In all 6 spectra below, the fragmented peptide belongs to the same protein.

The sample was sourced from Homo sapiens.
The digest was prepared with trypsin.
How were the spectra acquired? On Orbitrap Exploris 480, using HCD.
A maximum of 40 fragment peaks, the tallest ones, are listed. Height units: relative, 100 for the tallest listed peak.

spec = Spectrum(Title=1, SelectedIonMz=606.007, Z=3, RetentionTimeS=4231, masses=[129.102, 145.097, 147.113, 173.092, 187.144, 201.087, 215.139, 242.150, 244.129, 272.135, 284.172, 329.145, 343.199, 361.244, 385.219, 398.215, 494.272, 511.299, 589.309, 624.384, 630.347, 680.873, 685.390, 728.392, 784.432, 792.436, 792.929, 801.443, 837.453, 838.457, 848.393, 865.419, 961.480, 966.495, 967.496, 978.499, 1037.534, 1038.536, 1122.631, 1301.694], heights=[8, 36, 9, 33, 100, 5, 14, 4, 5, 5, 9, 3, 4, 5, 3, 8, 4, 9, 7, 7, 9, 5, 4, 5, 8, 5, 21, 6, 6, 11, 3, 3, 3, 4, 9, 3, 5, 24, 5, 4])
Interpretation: TIQLTHEQQLILNHK - very strong, 99%
Fragment assignments:
- a2, 187.144
- y13-NH3++, 792.929
- b2, 215.139
- y4, 511.299
- y10++, 630.347
- y1, 147.113
- y2, 284.172
- y3, 398.215
- y1-H2O, 129.102
- y5, 624.384
- y13++, 801.443
- y13-H2O++, 792.436
- y9, 1122.631
- y11++, 680.873
- int. IQ, 242.150
- b3, 343.199
- y4-NH3, 494.272

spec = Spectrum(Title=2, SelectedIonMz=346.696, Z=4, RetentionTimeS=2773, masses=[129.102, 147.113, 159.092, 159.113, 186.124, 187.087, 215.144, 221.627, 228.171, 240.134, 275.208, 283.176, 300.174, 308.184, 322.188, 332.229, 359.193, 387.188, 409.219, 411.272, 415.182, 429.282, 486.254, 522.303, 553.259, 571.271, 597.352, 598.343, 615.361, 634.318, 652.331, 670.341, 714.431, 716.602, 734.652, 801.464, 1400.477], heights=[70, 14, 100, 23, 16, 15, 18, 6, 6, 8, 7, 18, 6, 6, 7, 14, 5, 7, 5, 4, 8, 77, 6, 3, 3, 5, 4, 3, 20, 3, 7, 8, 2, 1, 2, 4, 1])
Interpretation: VKEEPSVWPGKK - very strong, 99%
Fragment assignments:
- imm(W), 159.092
- y4, 429.282
- y1-H2O, 129.102
- y5, 615.361
- int. PGK, 283.176
- y4++, 215.144
- int. GK, 186.124
- y1, 147.113
- y3, 332.229
- b6, 670.341
- b6-H2O, 652.331
- int. KEE, 387.188
- y2, 275.208
- y5++, 308.184
- b4, 486.254
- y8+++, 300.174
- b2, 228.171
- y4-H2O, 411.272
- y7, 801.464
- y6, 714.431

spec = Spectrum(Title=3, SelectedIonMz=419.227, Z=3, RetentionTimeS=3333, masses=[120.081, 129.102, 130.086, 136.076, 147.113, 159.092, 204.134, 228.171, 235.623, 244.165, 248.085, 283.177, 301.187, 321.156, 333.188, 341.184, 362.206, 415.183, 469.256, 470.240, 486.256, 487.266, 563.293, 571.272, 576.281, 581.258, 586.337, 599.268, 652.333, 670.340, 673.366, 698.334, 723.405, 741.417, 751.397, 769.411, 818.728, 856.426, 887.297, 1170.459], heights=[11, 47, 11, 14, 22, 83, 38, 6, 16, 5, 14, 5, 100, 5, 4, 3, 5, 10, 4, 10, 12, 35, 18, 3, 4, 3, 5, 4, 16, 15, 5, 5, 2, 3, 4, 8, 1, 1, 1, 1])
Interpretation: VKEEPSVWPGK - very strong, 99%
Fragment assignments:
- y3, 301.187
- imm(W), 159.092
- y1-H2O, 129.102
- y2, 204.134
- y4, 487.266
- y1, 147.113
- y4-NH3++, 235.623
- b6-H2O, 652.333
- b6, 670.340
- b4, 486.256
- y1-NH3, 130.086
- y4-NH3, 470.240
- b7, 769.411
- b2, 228.171
- y3-H2O, 283.177
- y5, 586.337
- y6, 673.366
- b7-H2O, 751.397
- y4-H2O, 469.256
- a7, 741.417

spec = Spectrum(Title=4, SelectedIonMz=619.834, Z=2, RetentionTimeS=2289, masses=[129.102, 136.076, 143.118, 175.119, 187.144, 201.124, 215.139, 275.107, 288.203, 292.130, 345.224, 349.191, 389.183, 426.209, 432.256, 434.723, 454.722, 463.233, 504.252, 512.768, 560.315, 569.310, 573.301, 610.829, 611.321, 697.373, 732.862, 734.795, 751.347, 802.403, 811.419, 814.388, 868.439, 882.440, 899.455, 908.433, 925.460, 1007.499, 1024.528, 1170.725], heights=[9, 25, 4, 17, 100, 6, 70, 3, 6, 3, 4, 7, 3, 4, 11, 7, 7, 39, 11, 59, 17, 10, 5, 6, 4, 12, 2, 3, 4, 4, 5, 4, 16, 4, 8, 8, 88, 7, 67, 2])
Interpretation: TLVGGNHQSGIR - very strong, 99%
Fragment assignments:
- a2, 187.144
- y9, 925.460
- b2, 215.139
- y10, 1024.528
- y10++, 512.768
- y9++, 463.233
- y5, 560.315
- y1, 175.119
- y8, 868.439
- y6, 697.373
- y4, 432.256
- y10-NH3++, 504.252
- y11++, 569.310
- y9-NH3, 908.433
- y9-NH3++, 454.722
- y10-NH3, 1007.499
- y6++, 349.191
- y8++, 434.723
- y2, 288.203
- p-H2O++, 610.829
- y7, 811.419
- y3, 345.224
- y8-NH3++, 426.209
- p-NH3++, 611.321

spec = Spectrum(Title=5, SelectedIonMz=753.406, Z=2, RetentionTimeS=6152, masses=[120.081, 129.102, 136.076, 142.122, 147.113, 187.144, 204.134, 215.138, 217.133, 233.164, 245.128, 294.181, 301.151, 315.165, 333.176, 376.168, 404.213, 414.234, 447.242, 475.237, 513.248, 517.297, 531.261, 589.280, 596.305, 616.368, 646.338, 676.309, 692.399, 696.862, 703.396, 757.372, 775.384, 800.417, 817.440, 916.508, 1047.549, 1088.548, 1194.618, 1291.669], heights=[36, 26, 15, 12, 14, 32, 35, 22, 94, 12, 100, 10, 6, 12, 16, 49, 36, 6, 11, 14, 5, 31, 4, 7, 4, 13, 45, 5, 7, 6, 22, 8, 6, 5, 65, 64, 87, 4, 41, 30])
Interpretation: LTPFMVNSVLAEGK - very strong, 99%
Fragment assignments:
- int. PF, 245.128
- int. PF-CO, 217.133
- y10, 1047.549
- y8, 817.440
- y9, 916.508
- int. PFM, 376.168
- y12++, 646.338
- y11, 1194.618
- imm(F), 120.081
- y4, 404.213
- y2, 204.134
- a2, 187.144
- y5, 517.297
- y12, 1291.669
- y1-H2O, 129.102
- y7, 703.396
- b2, 215.138
- y3, 333.176
- y1, 147.113
- int. PFMV, 475.237
- y6, 616.368
- y3-H2O, 315.165
- b3-H2O, 294.181
- int. PFMVN, 589.280
- int. VNS, 301.151
- int. NSVL, 414.234
- y13++, 696.862
- int. PFMVNS, 676.309
- y8-NH3, 800.417

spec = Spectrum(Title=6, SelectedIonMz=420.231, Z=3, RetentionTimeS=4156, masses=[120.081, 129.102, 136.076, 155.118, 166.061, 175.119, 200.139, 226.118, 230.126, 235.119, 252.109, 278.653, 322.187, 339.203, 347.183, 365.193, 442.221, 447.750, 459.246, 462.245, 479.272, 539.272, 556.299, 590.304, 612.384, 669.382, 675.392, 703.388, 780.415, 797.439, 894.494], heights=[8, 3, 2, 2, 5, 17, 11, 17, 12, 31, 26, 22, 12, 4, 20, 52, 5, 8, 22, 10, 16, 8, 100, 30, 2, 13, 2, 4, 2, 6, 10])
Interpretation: HNLPQLPHFR - very strong, 99%
Fragment assignments:
- y4, 556.299
- b3, 365.193
- int. PH, 235.119
- b5, 590.304
- b2, 252.109
- y4++, 278.653
- y3, 459.246
- b3-H2O, 347.183
- int. PQ, 226.118
- y1, 175.119
- y5, 669.382
- y2, 322.187
- y3++, 230.126
- y7, 894.494
- b4, 462.245
- imm(F), 120.081
- y4-NH3, 539.272
- y7++, 447.750
- y6, 797.439
- y3-NH3, 442.221
- int. LPQ, 339.203
- b6, 703.388
- a6, 675.392
- y6-NH3, 780.415

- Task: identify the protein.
  F-box DNA helicase 1 (FBH1, Q8NFZ0).

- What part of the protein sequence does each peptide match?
  VKEEPSVWPGK (426-436), VKEEPSVWPGKK (426-437), TIQLTHEQQLILNHK (438-452), LTPFMVNSVLAEGK (534-547), TLVGGNHQSGIR (726-737), HNLPQLPHFR (897-906).

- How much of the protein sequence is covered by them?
  The peptides include 63 of the 1043 residues of the protein (6%).